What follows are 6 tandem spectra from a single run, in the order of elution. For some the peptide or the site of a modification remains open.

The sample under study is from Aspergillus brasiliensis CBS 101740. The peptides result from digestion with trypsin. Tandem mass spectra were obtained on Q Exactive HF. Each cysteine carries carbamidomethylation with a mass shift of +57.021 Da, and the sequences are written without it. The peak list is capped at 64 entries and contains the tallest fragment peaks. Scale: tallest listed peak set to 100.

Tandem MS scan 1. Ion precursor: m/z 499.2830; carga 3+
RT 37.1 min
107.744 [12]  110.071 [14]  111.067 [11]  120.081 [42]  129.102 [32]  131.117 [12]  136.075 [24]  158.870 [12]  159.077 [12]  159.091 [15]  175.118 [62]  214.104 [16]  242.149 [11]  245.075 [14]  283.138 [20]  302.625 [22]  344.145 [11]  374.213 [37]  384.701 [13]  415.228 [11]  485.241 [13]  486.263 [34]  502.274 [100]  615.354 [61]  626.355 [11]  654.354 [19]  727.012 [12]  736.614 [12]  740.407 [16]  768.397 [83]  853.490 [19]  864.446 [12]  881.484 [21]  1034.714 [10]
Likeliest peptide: TRDLPANLLQAQR
Match confidence: secure, 99%
Also possible: nothing close
Mass error: +0.3 ppm | Bonds covered: 7 of 12 | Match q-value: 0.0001 | Protein: 6-phosphogluconate dehydrogenase, decarboxylating (ASPBRDRAFT_70964, A0A1L9V0W5) | Observed mass: 1494.827 Da | Stretches of unproven order: T1-L4, P5-A6, A11-Q12
Fragment assignments:
- y4+, 502.274
- b7+, 768.397
- y1+, 175.118
- y5+, 615.354
- y3+, 374.213
- b4+, 486.263
- b8+, 881.484
- PAN internal, 283.138
- a8+, 853.490
- b6+, 654.354
- a7+, 740.407
- b7++, 384.701
- y4-NH3+, 485.241
- b8-NH3+, 864.446
- a6+, 626.355
- LQ internal, 242.149

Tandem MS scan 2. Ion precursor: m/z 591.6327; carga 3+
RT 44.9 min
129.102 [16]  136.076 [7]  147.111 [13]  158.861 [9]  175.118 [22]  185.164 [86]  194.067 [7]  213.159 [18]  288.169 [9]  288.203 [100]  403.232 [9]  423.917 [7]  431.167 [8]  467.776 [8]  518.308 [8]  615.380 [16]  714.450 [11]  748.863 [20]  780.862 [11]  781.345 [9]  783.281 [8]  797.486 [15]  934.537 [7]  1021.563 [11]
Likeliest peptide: LVSDGTDSHM(ox)VLVDLR
Match confidence: probable, 90%
Also possible: nothing close
Mass error: -0.7 ppm | Bonds covered: 6 of 15 | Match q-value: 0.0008 | Protein: Serine hydroxymethyltransferase (ASPBRDRAFT_43425, A0A1L9UK25) | Observed mass: 1771.876 Da | Stretches of unproven order: L1-V2, S3-M10, L12-V13
Fragment assignments:
- y2+, 288.203
- a2+, 185.164
- y1+, 175.118
- y14-CH4SO++, 748.863
- b2+, 213.159
- y5+, 615.380
- y7-CH4SO+, 797.486
- y14++, 780.862
- y6+, 714.450
- y3+, 403.232
- y8-CH4SO+, 934.537

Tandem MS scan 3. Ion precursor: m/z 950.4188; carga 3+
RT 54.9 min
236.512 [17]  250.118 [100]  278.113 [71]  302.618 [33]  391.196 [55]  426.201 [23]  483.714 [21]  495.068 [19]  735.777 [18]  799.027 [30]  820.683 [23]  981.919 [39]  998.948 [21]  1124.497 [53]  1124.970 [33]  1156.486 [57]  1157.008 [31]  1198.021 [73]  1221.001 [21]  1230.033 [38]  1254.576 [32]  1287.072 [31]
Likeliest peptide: NYIFGGHVAEYM(ox)EGLADDDEERFR
Match confidence: uncertain, 60%
Also possible: something unlisted - uncertain, 40%
Observed mass: 2848.235 Da
Fragment assignments:
- a2+, 250.118
- y21-CH4SO++, 1198.021
- b2+, 278.113
- y20++, 1156.486
- b3+, 391.196
- y20-CH4SO++, 1124.497
- y21++, 1230.033
- y6++, 426.201
- y21-H2O++, 1221.001
- y7++, 483.714

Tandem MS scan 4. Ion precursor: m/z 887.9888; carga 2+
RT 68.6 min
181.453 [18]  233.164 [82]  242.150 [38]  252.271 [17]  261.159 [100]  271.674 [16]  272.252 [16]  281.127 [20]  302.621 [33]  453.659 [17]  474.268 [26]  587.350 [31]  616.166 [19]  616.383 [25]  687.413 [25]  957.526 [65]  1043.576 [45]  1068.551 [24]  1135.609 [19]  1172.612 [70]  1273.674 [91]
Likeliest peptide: FILQTSQAADIINGGVK
Match confidence: probable, 90%
Also possible: nothing close
Mass error: +0.3 ppm | Bonds covered: 6 of 16 | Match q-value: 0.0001 | Protein: Peptidase M20 dimerisation domain-containing protein (ASPBRDRAFT_51250, A0A1L9UV00) | Observed mass: 1773.963 Da | Stretches of unproven order: F1-I2, L3-Q4, S6-Q7, A8-I11, N13-K17
Fragment assignments:
- b2+, 261.159
- y13+, 1273.674
- a2+, 233.164
- y12+, 1172.612
- y10+, 957.526
- LQ internal, 242.150
- y6+, 587.350
- y5+, 474.268
- y11-NH3+, 1068.551

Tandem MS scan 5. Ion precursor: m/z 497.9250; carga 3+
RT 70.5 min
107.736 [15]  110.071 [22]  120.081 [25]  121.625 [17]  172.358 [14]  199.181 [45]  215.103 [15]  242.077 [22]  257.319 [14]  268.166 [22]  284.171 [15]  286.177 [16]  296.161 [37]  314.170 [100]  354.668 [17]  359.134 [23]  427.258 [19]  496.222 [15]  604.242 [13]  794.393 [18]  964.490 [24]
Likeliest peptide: LIDWGLAEFYHK
Match confidence: favoured, 65%
Also possible: something unlisted - outside chance, 35%
Observed mass: 1490.753 Da
Fragment assignments:
- LAE internal, 314.170
- a2+, 199.181
- LAE-H2O internal, 296.161
- F immonium, 120.081
- y8+, 964.490
- DWG internal, 359.134
- H immonium, 110.071
- y6+, 794.393
- y2+, 284.171

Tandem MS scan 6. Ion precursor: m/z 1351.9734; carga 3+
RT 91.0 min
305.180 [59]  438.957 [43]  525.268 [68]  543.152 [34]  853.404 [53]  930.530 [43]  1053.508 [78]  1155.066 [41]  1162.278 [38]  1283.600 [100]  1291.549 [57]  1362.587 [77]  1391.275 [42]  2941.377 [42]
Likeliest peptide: YGQSAGNVGDEGGVAPDIQTAEEALDLITESIEQAGYTGK
Match confidence: uncertain, 60%
Also possible: something unlisted - uncertain, 40%
Observed mass: 4052.898 Da
Fragment assignments:
- y12+, 1283.600
- y10+, 1053.508
- b15+, 1362.587
- y5+, 525.268
- y3+, 305.180
- b14+, 1291.549
- y8+, 853.404